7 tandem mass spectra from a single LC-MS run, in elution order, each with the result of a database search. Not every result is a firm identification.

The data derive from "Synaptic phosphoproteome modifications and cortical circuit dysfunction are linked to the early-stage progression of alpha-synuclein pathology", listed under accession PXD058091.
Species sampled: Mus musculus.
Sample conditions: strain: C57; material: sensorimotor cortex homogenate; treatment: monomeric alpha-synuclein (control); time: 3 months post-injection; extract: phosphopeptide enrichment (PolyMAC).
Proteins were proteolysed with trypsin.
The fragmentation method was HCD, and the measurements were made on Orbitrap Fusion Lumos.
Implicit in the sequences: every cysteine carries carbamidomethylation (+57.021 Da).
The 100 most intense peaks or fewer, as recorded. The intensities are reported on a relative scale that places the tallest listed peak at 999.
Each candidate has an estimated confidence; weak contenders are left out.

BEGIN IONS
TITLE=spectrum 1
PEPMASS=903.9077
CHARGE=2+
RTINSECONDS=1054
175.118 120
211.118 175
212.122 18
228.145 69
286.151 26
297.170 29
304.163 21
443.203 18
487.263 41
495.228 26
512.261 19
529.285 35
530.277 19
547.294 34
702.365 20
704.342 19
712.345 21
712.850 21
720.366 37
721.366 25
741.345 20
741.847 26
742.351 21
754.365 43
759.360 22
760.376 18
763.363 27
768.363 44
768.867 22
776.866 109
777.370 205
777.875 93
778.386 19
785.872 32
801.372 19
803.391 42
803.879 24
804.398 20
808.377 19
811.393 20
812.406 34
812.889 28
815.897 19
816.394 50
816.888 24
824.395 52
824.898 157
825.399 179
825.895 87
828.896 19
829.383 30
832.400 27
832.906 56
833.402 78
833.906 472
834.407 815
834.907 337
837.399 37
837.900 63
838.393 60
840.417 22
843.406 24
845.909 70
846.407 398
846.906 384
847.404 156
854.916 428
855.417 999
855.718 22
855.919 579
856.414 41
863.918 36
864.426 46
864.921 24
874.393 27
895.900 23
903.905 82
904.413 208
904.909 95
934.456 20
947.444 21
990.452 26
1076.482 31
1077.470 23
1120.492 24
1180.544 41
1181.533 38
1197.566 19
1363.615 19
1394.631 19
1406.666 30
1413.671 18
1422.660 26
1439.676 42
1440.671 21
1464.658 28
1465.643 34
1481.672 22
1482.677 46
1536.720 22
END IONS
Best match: ARSYIETETES[Phospho]RER
How sure: 65%
Other contenders: ARSYIET[Phospho]ETESRER (25%); ARSYIETET[Phospho]ESRER (5%)
The peaks do not settle the modification site.
Precursor neutral mass: 1805.801 Da
Peak assignments under the best match:
175.118 y(1)
304.163 y(2)
228.145 b(2)
720.366 b(6)
1180.544 b(10)
286.151 y(2)-H2O
529.285 y(4)-H3PO4
1481.672 y(12)-H3PO4
741.345 y(12)-H3PO4^2+
211.118 b(2)-NH3
854.916 p-H3PO4^2+
903.905 p^2+
212.122 b(2)-NH3 isotope
721.366 b(6) isotope
741.847 y(12)-H3PO4^2+ isotope
742.351 y(12)-H3PO4^2+ 2nd isotope

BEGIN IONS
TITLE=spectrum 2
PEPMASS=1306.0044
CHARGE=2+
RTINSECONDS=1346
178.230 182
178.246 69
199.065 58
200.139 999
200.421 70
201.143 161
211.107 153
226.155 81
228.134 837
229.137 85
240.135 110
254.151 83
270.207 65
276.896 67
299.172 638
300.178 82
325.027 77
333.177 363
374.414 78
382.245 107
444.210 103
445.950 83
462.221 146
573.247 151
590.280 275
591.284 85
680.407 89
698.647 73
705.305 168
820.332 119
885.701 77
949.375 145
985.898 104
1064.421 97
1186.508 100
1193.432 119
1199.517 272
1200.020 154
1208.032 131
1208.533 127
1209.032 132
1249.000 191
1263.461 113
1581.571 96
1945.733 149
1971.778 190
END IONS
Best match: NLAKPGVTSTS[Phospho]DS[Phospho]EDEDDQEGEK
How sure: 20%
Other contenders: NLAKPGVTS[Phospho]TSDS[Phospho]EDEDDQEGEK (15%); NLAKPGVTS[Phospho]TS[Phospho]DSEDEDDQEGEK (10%); NLAKPGVT[Phospho]STSDS[Phospho]EDEDDQEGEK (10%)
The peaks do not settle the modification site.
Precursor neutral mass: 2609.994 Da
Peak assignments under the best match:
333.177 y(3)
462.221 y(4)
590.280 y(5)
705.305 y(6)
820.332 y(7)
949.375 y(8)
1193.432 y(10)
1249.000 y(22)^2+
228.134 b(2)
299.172 b(3)
680.407 b(7)
444.210 y(4)-H2O
573.247 y(5)-NH3
211.107 b(2)-NH3
200.139 a(2)
226.155 internal KP
254.151 internal PGV
382.245 internal KPGV
201.143 a(2) isotope
229.137 b(2) isotope
300.178 b(3) isotope
591.284 y(5) isotope

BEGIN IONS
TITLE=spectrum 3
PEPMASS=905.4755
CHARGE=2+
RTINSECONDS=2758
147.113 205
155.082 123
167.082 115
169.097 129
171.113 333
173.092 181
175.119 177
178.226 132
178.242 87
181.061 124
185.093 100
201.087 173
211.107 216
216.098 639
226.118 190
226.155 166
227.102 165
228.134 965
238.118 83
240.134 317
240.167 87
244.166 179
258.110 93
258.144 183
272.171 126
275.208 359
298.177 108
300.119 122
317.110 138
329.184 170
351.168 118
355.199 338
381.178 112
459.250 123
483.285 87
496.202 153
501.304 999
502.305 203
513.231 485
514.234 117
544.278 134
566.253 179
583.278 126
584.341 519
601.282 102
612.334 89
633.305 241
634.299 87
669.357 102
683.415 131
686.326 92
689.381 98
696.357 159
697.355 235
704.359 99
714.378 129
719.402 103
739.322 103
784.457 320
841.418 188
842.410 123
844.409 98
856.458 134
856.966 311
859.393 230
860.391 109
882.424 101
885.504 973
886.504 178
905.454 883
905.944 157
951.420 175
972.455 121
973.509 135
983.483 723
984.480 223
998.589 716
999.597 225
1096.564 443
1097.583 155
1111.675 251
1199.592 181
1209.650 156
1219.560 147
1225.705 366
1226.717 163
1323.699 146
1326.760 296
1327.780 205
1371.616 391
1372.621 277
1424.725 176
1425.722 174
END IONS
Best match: GISQTNLITTVT[Phospho]PEKK
How sure: 99%
Precursor neutral mass: 1808.936 Da
Peak assignments:
147.113 y(1)
275.208 y(2)
501.304 y(4)
882.424 y(7)
983.483 y(8)
1096.564 y(9)
1209.650 y(10)
1323.699 y(11)
1424.725 y(12)
171.113 b(2)
258.144 b(3)
714.378 b(7)
483.285 y(4)-H2O
584.341 y(5)-H3PO4
683.415 y(6)-H3PO4
784.457 y(7)-H3PO4
885.504 y(8)-H3PO4
998.589 y(9)-H3PO4
1111.675 y(10)-H3PO4
1225.705 y(11)-H3PO4
1326.760 y(12)-H3PO4
704.359 y(12)-NH3^2+
240.134 b(3)-H2O
583.278 b(6)-H2O
697.355 b(7)-NH3
216.098 internal SQ
227.102 internal PE
228.134 internal NL
329.184 internal ISQ
355.199 internal PEK
502.305 y(4) isotope
886.504 y(8)-H3PO4 isotope
984.480 y(8) isotope
999.597 y(9)-H3PO4 isotope
1226.717 y(11)-H3PO4 isotope
1425.722 y(12) isotope

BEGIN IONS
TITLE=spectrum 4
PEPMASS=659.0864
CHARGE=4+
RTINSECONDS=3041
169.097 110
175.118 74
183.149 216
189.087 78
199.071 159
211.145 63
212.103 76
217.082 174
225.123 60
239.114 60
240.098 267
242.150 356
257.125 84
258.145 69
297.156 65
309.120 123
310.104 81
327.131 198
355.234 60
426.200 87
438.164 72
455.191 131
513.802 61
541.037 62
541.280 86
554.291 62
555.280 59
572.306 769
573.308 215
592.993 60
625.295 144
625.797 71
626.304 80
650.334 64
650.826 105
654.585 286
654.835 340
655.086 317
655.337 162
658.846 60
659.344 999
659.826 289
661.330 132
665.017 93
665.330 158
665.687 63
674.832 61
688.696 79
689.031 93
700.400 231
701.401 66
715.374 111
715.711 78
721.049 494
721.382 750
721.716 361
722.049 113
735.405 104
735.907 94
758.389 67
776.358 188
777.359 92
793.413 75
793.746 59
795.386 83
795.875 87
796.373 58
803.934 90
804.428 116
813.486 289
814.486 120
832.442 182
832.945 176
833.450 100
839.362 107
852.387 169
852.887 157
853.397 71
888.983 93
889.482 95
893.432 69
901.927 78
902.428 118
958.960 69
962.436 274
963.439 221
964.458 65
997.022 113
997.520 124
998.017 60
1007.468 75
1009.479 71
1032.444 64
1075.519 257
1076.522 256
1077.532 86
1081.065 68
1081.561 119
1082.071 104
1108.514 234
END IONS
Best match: QQSEPASELGHSLNENVLKPAQEK
How sure: 99%
Precursor neutral mass: 2632.316 Da
Peak assignments:
572.306 y(5)
700.400 y(6)
813.486 y(7)
513.802 y(9)^2+
735.405 y(13)^2+
803.934 y(14)^2+
832.442 y(15)^2+
888.983 y(16)^2+
592.993 y(16)^3+
997.022 y(18)^2+
665.017 y(18)^3+
688.696 y(19)^3+
1081.065 y(20)^2+
721.049 y(20)^3+
257.125 b(2)
258.145 y(2)-H2O
554.291 y(5)-H2O
555.280 y(5)-NH3
239.114 b(2)-H2O
240.098 b(2)-NH3
327.131 b(3)-NH3
455.191 b(4)-H2O
839.362 b(8)-H2O
852.387 b(16)-H2O^2+
901.927 b(17)-H2O^2+
958.960 b(18)-NH3^2+
654.585 p-H2O^4+
654.835 p-NH3^4+
169.097 internal PA
189.087 internal SE-CO
199.071 internal SE-H2O
217.082 internal SE
297.156 internal PAQ
426.200 internal PAQE
573.308 y(5) isotope
655.086 p-NH3^4+ isotope
655.337 p-NH3^4+ 2nd isotope
689.031 y(19)^3+ isotope
701.401 y(6) isotope
721.382 y(20)^3+ isotope
721.716 y(20)^3+ 2nd isotope
722.049 y(20)^3+ 3rd isotope
735.907 y(13)^2+ isotope
814.486 y(7) isotope
832.945 y(15)^2+ isotope
833.450 y(15)^2+ 2nd isotope
852.887 b(16)-H2O^2+ isotope
889.482 y(16)^2+ isotope
902.428 b(17)-H2O^2+ isotope
997.520 y(18)^2+ isotope
998.017 y(18)^2+ 2nd isotope
1081.561 y(20)^2+ isotope
1082.071 y(20)^2+ 2nd isotope

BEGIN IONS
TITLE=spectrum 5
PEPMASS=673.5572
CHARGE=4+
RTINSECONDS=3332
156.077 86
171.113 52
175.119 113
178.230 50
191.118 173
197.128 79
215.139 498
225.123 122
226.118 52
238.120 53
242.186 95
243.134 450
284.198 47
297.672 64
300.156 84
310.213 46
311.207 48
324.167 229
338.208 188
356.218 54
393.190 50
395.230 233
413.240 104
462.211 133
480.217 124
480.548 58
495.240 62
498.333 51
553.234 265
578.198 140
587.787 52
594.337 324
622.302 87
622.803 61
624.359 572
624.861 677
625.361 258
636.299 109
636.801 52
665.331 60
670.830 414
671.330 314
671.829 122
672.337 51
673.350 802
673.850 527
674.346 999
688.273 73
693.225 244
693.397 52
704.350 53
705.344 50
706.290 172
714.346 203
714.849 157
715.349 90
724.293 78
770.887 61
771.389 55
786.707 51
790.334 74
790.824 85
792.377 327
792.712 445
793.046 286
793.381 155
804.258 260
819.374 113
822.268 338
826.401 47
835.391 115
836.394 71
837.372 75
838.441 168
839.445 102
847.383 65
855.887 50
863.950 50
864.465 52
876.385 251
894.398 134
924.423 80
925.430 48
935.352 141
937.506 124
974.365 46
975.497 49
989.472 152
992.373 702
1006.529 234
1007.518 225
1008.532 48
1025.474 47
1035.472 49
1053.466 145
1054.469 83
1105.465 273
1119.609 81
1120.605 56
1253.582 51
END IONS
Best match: AFTGREFDELSPS[Phospho]AQRDACLNAR
How sure: 98%
Precursor neutral mass: 2690.200 Da
Peak assignments:
175.119 y(1)
704.350 y(6)
819.374 y(7)
975.497 y(8)
587.787 y(10)^2+
480.217 y(12)^3+
924.423 b(8)
1053.466 b(9)
1253.582 b(11)
622.302 y(11)-H3PO4^2+
670.830 y(12)-H3PO4^2+
714.346 y(13)-H3PO4^2+
770.887 y(14)-H3PO4^2+
792.377 b(7)-NH3
1035.472 b(9)-H2O
191.118 a(2)
1025.474 a(9)
480.548 y(12)^3+ isotope
622.803 y(11)-H3PO4^2+ isotope
671.330 y(12)-H3PO4^2+ isotope
671.829 y(12)-H3PO4^2+ 2nd isotope
672.337 y(12)-H3PO4^2+ 3rd isotope
714.849 y(13)-H3PO4^2+ isotope
715.349 y(13)-H3PO4^2+ 2nd isotope
771.389 y(14)-H3PO4^2+ isotope
793.381 b(7)-NH3 isotope
925.430 b(8) isotope
1054.469 b(9) isotope

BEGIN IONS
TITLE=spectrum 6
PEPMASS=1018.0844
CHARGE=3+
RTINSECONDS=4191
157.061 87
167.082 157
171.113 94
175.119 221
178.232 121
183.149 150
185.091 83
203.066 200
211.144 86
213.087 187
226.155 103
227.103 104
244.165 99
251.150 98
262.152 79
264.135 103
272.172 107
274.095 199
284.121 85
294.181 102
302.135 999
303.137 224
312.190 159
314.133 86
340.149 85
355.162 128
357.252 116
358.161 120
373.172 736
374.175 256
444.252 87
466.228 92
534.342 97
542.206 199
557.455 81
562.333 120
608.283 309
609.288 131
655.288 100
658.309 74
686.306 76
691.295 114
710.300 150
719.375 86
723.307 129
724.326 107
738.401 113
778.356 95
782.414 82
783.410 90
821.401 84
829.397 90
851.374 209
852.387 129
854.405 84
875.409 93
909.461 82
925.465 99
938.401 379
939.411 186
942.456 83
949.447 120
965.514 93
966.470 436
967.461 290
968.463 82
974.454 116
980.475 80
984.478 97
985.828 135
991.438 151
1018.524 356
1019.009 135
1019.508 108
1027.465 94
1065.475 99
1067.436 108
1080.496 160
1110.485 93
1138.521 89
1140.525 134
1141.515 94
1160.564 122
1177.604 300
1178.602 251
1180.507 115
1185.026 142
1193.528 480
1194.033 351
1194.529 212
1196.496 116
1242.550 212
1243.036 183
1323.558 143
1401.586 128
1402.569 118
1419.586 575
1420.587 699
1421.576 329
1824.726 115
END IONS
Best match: SDVAVPLT[Phospho]LHGYSDPGS[Phospho]EESGADCSVSR
How sure: 40%
Other contenders: SDVAVPLTLHGYS[Phospho]DPGS[Phospho]EESGADCSVSR (35%); SDVAVPLTLHGY[Phospho]SDPGS[Phospho]EESGADCSVSR (10%)
The peaks do not settle the modification site.
Precursor neutral mass: 3051.231 Da
Peak assignments under the best match:
175.119 y(1)
262.152 y(2)
608.283 y(5)
723.307 y(6)
851.374 y(8)
938.401 y(9)
1067.436 y(10)
1196.496 y(11)
203.066 b(2)
302.135 b(3)
373.172 b(4)
1419.586 y(14)-H3PO4
710.300 y(14)-H3PO4^2+
355.162 b(4)-H2O
658.309 b(12)-H2O^2+
303.137 b(3) isotope
374.175 b(4) isotope
609.288 y(5) isotope
939.411 y(9) isotope
1420.587 y(14)-H3PO4 isotope

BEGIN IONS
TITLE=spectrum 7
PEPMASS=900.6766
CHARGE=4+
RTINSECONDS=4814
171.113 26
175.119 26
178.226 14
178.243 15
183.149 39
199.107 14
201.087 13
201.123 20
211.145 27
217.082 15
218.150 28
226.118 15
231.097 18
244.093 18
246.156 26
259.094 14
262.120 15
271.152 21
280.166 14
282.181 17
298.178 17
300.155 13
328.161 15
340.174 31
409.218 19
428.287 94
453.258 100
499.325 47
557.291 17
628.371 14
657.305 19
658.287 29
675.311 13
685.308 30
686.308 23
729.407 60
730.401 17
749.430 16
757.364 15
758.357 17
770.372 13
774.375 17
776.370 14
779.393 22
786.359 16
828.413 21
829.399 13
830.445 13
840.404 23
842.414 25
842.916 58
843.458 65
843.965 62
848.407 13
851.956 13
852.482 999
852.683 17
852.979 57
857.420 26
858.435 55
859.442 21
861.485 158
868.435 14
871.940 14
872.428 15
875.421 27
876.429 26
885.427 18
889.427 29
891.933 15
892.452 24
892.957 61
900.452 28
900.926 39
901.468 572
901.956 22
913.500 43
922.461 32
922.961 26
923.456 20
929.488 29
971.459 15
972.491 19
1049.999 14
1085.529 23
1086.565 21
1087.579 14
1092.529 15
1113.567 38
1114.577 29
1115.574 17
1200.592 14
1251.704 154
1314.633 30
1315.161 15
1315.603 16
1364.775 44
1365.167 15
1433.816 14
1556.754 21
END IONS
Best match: VAEFNNVTPLSEEEVTSVKDMS[Phospho]PSAETEAPLAK
How sure: 95%
Precursor neutral mass: 3598.677 Da
Peak assignments:
218.150 y(2)
428.287 y(4)
499.325 y(5)
628.371 y(6)
729.407 y(7)
929.488 y(9)
1113.567 y(11)
557.291 y(11)^2+
971.459 y(18)^2+
171.113 b(2)
300.155 b(3)
675.311 b(6)
774.375 b(7)
875.421 b(8)
972.491 b(9)
201.123 y(2)-NH3
1556.754 y(15)-H3PO4
828.413 y(16)-H3PO4^2+
871.940 y(17)-H3PO4^2+
922.461 y(18)-H3PO4^2+
657.305 b(6)-H2O
658.287 b(6)-NH3
757.364 b(7)-NH3
857.420 b(8)-H2O
876.429 b(8) isotope
922.961 y(18)-H3PO4^2+ isotope
923.456 y(18)-H3PO4^2+ 2nd isotope
1114.577 y(11) isotope
1115.574 y(11) 2nd isotope